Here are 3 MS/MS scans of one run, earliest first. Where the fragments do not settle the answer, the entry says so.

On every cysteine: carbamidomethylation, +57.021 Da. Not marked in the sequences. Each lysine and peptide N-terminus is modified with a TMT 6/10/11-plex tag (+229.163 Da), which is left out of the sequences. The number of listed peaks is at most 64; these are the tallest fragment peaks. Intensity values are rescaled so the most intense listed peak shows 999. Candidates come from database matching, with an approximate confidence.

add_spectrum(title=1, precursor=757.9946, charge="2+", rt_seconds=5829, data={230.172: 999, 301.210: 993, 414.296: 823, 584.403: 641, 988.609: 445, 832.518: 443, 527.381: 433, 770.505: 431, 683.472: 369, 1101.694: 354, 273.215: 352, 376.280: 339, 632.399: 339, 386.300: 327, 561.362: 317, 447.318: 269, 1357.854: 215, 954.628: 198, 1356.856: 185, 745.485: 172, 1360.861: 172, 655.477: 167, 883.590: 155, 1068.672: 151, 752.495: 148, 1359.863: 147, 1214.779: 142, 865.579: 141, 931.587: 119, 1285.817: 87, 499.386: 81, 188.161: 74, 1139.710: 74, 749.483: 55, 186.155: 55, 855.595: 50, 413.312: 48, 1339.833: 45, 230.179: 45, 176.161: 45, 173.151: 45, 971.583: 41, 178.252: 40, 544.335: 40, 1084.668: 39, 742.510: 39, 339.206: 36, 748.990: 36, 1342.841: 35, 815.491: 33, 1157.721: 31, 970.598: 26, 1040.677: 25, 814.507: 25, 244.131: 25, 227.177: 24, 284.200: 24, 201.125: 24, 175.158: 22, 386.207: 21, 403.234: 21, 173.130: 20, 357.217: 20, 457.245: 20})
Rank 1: AILGVSLANAK (99%)
Chemical formula: C63[13C]8H125N15[15N]2O18 | Monoisotopic mass: 1513.9598 Da | Measured neutral mass: 1513.975 Da | Order not shown by the fragments: none
Assigned peaks: 230.172 -> cleaved tag; 301.210 -> b_1; 414.296 -> b_2; 584.403 -> b_4; 988.609 -> y_8; 832.518 -> y_6; 527.381 -> b_3; 770.505 -> b_6; 683.472 -> b_5; 1101.694 -> y_9; 273.215 -> a_1; 376.280 -> y_1; 632.399 -> y_4; 386.300 -> a_2; 561.362 -> y_3; 447.318 -> y_2; 954.628 -> b_8; 745.485 -> y_5; 655.477 -> a_5; 883.590 -> b_7; 1068.672 -> b_9; 752.495 -> b_6-H2O; 1214.779 -> y_10; 865.579 -> b_7-H2O; 931.587 -> y_7; 499.386 -> a_3; 1139.710 -> b_10; 749.483 -> precursor-NH3++; 855.595 -> a_7; 971.583 -> y_8-NH3; 544.335 -> y_3-NH3; 1084.668 -> y_9-NH3; 742.510 -> a_6; 748.990 -> precursor-H2O++; 815.491 -> y_6-NH3; 970.598 -> y_8-H2O; 1040.677 -> a_9; 814.507 -> y_6-H2O; 244.131 -> int GVS; 227.177 -> int IL; 284.200 -> int ILG; 201.125 -> int SL; 386.207 -> int SLAN; 173.130 -> int SL-CO; 357.217 -> int LGVS

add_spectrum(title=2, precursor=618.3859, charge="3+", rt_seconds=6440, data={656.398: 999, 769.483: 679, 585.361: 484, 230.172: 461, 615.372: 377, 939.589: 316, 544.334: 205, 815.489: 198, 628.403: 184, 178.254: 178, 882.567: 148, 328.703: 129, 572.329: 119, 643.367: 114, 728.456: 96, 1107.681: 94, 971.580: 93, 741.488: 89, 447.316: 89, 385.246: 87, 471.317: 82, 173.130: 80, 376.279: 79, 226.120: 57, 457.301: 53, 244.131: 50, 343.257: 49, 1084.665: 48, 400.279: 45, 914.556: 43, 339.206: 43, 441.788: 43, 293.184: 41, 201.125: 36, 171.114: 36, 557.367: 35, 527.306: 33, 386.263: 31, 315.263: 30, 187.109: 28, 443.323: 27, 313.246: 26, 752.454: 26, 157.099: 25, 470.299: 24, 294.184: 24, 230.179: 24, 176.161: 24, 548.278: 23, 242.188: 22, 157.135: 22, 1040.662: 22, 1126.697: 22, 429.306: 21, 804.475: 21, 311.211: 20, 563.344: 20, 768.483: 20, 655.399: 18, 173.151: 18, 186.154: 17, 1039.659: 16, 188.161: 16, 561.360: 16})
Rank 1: LGANAILGVSLAN[-17.0265]AK (75%)
Measured neutral mass: 1852.136 Da
Assigned peaks: 656.398 -> b_5; 769.483 -> b_6; 585.361 -> b_4; 230.172 -> cleaved tag; 615.372 -> y_4; 939.589 -> b_8; 544.334 -> y_3; 815.489 -> y_6; 628.403 -> a_5; 882.567 -> b_7; 728.456 -> y_5; 1107.681 -> b_10-H2O; 971.580 -> y_8; 741.488 -> a_6; 447.316 -> y_2; 471.317 -> b_3; 173.130 -> int SL-CO; 376.279 -> y_1; 226.120 -> int GVS-H2O; 244.131 -> int GVS; 343.257 -> b_1; 1084.665 -> y_9; 400.279 -> b_2; 914.556 -> y_7; 201.125 -> int SL; 171.114 -> int LG; 557.367 -> a_4; 527.306 -> y_3-NH3; 315.263 -> a_1; 187.109 -> int VS; 443.323 -> a_3; 752.454 -> b_6-NH3; 157.099 -> int GV; 429.306 -> y_2-H2O

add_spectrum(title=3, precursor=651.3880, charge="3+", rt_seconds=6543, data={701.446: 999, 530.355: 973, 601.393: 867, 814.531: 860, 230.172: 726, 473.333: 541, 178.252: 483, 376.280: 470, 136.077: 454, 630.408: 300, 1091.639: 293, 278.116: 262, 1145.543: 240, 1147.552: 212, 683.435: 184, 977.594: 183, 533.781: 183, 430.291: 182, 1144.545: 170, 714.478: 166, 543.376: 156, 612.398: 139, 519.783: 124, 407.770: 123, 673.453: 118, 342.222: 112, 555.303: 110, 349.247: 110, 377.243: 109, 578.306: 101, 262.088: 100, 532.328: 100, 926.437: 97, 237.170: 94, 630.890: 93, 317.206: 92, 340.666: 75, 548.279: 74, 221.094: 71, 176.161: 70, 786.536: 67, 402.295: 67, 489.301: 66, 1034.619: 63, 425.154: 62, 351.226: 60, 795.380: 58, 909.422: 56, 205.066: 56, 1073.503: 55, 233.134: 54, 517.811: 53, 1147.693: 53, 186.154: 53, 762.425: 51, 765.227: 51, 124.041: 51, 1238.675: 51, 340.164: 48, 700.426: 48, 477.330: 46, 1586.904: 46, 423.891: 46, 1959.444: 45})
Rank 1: SLLSAIYGGM[+15.9949]IAGPK (99%)
Chemical formula: C83[13C]8H152N18[15N]2O24S | Monoisotopic mass: 1951.1218 Da | Measured neutral mass: 1951.142 Da | Order not shown by the fragments: none
Assigned peaks: 701.446 -> b_5; 530.355 -> y_3; 601.393 -> y_4; 814.531 -> b_6; 230.172 -> cleaved tag; 473.333 -> y_2; 376.280 -> y_1; 136.077 -> Y immonium; 630.408 -> b_4; 1091.639 -> b_9; 278.116 -> int YGG; 683.435 -> b_5-H2O; 977.594 -> b_7; 430.291 -> b_2; 714.478 -> y_5; 543.376 -> b_3; 612.398 -> b_4-H2O; 673.453 -> a_5; 262.088 -> int GGM[+15.9949]; 237.170 -> y_2++; 317.206 -> b_1; 221.094 -> int YG; 786.536 -> a_6; 402.295 -> a_2; 1034.619 -> b_8; 425.154 -> int YGGM[+15.9949]; 205.066 -> int GM[+15.9949]; 1238.675 -> b_10

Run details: Sample from Desulfitobacterium hafniense DCB-2. Recorded for this sample: strain: DCB-2; material: cells; extract: OFF-Gel peptide fraction; fraction: 12. Digestion of the proteins employed trypsin. The instrument in this experiment was Orbitrap Fusion Lumos; ions were fragmented by HCD.